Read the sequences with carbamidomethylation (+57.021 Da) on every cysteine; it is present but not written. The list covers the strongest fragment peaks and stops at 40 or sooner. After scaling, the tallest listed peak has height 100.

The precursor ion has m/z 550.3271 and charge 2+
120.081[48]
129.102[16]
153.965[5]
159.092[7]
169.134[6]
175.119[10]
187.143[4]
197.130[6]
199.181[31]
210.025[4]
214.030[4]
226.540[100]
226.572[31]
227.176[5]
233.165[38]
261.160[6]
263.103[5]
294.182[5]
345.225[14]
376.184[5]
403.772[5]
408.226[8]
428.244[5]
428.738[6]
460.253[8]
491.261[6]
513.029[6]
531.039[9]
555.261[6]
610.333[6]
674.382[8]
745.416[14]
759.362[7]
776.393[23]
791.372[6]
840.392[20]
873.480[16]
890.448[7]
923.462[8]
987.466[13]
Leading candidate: LIQATLDGLR
Estimated probability: 99%
Runners-up: none
Elemental formula: C48H86N14O15
Calculated monoisotopic mass: 1098.6397 Da
Precursor error: -0.1 ppm
Explained intensity: 20%
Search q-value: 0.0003
Order taken from the database: T5-L6, G8-L9
Ion assignments:
- y1, 175.119
- y3, 345.225
- y4, 460.253
- y6, 674.382
- y7, 745.416
- y8, 873.480
- b2, 227.176
- a2, 199.181

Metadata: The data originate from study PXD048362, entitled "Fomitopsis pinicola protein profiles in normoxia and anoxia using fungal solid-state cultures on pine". The origin of the sample is Fomitopsis pinicola. The sample was digested using trypsin. Instrument = Orbitrap Exploris 480.